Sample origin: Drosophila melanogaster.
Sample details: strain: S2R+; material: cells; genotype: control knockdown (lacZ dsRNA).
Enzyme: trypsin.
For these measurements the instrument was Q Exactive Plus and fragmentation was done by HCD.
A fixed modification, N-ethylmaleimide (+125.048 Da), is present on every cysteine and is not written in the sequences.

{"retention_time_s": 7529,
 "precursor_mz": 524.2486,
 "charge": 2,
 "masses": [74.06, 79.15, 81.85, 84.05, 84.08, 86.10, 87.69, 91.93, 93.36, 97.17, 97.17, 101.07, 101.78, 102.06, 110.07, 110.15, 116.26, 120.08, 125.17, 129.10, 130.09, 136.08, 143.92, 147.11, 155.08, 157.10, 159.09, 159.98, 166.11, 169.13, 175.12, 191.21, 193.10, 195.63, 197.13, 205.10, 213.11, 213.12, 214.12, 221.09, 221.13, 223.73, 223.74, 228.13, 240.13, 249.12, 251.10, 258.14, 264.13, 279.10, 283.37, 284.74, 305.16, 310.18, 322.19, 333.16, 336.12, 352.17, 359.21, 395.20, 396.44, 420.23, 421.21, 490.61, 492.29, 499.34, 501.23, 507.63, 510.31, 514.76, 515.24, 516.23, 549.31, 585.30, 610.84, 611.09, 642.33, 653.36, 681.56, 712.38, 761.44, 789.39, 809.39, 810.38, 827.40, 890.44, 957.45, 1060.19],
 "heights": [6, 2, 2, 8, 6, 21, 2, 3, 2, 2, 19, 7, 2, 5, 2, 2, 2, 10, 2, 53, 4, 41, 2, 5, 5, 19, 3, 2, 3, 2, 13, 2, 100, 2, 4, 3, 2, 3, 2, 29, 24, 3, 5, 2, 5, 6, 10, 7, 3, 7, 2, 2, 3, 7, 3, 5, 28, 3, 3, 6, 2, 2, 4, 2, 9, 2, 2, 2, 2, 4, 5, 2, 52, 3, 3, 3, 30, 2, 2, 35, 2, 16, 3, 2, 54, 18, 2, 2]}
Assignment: GYDYGGIFR
Reliability: 99%
Formula: C49H66N12O14
Mass error: +0.5 ppm
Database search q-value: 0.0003
Stretches of unproven order: G1-Y2, G6-I7
Assigned peaks: a2 193.10; y7 827.40; y5 549.31; imm(Y) 136.08; y6 712.38; b2 221.09; b3 336.12; imm(L/I) 86.10; y1 175.12; int(YD-CO) 251.10; imm(F) 120.08; y4 492.29; int(YD) 279.10; p-H2O 2+ 515.24; y7-H2O 809.39; y2 322.19; y2-NH3 305.16; y7-NH3 810.38; int(GGI) 228.13